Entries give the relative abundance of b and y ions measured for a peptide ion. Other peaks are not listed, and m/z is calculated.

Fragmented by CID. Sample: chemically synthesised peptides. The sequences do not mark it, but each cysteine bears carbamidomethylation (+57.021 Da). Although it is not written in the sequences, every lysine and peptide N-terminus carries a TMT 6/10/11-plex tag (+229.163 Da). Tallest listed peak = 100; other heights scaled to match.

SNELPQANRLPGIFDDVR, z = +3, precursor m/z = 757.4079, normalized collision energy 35
274.187	29	y2
317.202	1	b1
389.214	18	y3
431.245	4	b2
459.738	2	y8++
504.241	4	y4
560.288	23	b3
594.330	1	y10++
620.336	20	b9++
651.310	6	y5
673.372	29	b4
676.878	14	b10++
686.870	4	y12++
725.404	27	b11++
750.900	4	y13++
764.394	2	y6
770.425	2	b5
799.426	12	y14++
810.457	12	b13++
821.415	4	y7
855.968	29	y15++
883.991	8	b14++
898.483	7	b6
918.468	23	y8
920.489	5	y16++
941.505	73	b15++
969.520	4	b7
977.511	5	y17++
999.018	100	b16++
1031.552	7	y9
1048.552	22	b17++
1083.563	1	b8
1239.664	1	b9
1352.748	2	b10

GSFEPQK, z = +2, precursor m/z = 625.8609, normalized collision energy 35
287.192	5	b1
365.718	1	y4++
374.224	10	b2
376.276	24	y1
439.253	1	y5++
482.769	1	y6++
504.334	6	y2
521.292	24	b3
601.387	100	y3
650.335	73	b4
730.430	9	y4
747.387	4	b5
875.446	10	b6
877.498	9	y5
964.530	6	y6

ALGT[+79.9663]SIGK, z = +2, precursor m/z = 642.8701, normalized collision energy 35
301.207	9	b1
376.276	17	y1
414.291	10	b2
433.297	21	y2
471.313	6	b3
492.770	1	y7++
546.381	7	y3
633.413	100	y4
652.327	2	b4
739.359	1	b5
814.427	1	y5
852.443	5	b6
871.449	3	y6
909.464	4	b7
984.533	4	y7

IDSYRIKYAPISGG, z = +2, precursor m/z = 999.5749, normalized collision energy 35
343.254	2	b1
430.230	5	y5
458.281	16	b2
501.267	2	y6
545.313	2	b3
645.890	2	y10++
667.913	14	b7++
708.377	1	b4
727.422	3	y11++
749.445	28	b8++
770.938	100	y12++
784.964	57	b9++
828.451	6	y13++
833.490	33	b10++
864.478	7	b5
890.032	33	b11++
933.548	21	b12++
962.059	13	b13++
977.562	7	b6
1021.588	6	y8
1134.672	5	y9
1290.773	3	y10
1334.820	5	b7
1453.836	2	y11
1497.883	4	b8
1540.869	21	y12
1568.920	10	b9
1655.895	5	y13

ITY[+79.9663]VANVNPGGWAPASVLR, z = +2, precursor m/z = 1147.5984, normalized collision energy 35
343.254	6	b1
387.271	1	y3
444.302	4	b2
474.303	4	y4
545.341	2	y5
555.806	2	y11++
642.393	38	y6
687.332	19	b3
713.430	19	y7
719.383	2	y14++
754.902	2	y15++
786.400	24	b4
804.436	2	y16++
857.437	17	b5
899.510	17	y8
925.951	2	y17++
956.531	12	y9
971.480	25	b6
976.475	3	y18++
1013.553	13	y10
1070.548	53	b7
1110.605	100	y11
1184.591	70	b8
1224.648	61	y12
1281.644	5	b9
1323.717	15	y13
1338.666	5	b10
1395.687	4	b11
1437.760	19	y14
1508.797	21	y15
1581.766	11	b12
1607.865	20	y16
1652.803	21	b13
1820.893	3	b15
1850.895	3	y17
1951.943	11	y18